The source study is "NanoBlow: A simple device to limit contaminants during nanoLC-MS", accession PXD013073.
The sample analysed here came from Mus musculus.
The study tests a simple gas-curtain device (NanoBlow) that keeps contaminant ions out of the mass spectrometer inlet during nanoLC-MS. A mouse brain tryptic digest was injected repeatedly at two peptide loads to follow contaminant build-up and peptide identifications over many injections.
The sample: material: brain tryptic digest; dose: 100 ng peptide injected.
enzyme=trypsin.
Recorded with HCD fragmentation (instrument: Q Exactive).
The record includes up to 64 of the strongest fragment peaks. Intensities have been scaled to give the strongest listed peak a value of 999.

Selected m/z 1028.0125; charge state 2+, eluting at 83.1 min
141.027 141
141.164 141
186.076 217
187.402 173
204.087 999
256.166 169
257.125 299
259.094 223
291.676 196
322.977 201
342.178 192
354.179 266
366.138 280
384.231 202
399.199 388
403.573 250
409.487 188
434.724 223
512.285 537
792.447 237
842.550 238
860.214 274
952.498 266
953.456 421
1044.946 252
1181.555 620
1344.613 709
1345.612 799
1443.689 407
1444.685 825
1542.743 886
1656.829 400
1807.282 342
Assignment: GAQAAIVVYDITNEESFAR via the M+1 peak
How sure: 70%
Next best: anything else, probability 30%
Neutral mass: 2054.010 Da (M+1 peak)
Peak annotations: y10 (1181.56), y11 (1344.61), y12 (1443.69), y13 (1542.74), b3 (257.13), b5 (399.20), b6 (512.29), int(AAI) (256.17), int(AQAA) (342.18), y11 M+1 (1345.61), y12 M+1 (1444.69)